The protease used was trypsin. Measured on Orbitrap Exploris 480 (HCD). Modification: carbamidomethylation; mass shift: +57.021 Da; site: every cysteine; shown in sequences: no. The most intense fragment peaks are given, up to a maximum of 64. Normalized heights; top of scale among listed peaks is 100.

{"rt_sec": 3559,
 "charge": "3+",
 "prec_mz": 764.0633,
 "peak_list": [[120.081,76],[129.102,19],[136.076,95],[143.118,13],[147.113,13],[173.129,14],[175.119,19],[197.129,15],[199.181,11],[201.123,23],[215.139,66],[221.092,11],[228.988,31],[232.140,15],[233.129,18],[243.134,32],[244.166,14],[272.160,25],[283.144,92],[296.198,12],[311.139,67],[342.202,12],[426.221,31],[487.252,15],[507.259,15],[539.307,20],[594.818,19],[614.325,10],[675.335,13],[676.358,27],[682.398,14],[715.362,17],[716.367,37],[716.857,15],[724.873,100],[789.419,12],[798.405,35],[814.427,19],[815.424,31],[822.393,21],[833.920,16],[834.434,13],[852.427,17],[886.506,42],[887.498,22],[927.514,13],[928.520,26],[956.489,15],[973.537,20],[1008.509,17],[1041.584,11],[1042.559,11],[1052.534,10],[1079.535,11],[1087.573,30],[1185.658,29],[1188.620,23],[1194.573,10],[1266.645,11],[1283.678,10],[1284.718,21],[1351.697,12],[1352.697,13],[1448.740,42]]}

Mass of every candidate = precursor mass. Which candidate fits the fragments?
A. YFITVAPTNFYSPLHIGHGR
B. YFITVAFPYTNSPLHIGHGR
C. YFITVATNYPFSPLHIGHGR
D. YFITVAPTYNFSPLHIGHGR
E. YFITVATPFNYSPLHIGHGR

It is B, YFITVAFPYTNSPLHIGHGR.

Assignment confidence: near certain
Fragment ions:
F immonium: 120.081
Y immonium: 136.076
internal TV-CO: 173.129
y(1): 175.119
internal IT-H2O: 197.129
internal TV: 201.123
internal IT: 215.139
y(2): 232.140
internal TVA: 272.160
a(2): 283.144
b(2): 311.139
y(4): 426.221
b(4)-H2O: 507.259
y(5): 539.307
y(11)^2: 594.818
y(6): 676.358
y(13)-NH3^2: 716.367
y(13)^2: 724.873
y(14)^2: 798.405
y(15)^2: 833.920
y(8): 886.506
y(9): 973.537
y(10): 1087.573
y(11): 1188.620
y(12): 1351.697
y(12) iso1: 1352.697
y(13): 1448.740
Probably mixed in: EIVGSLLVVEGGEPK, 2+, precursor 763.43. Ions: y(1) 147.113, b(2) 243.134, y(2) 244.166, b(3) 342.202, y(5) 487.252, y(7) 715.362, y(8) 814.427, y(9) 927.514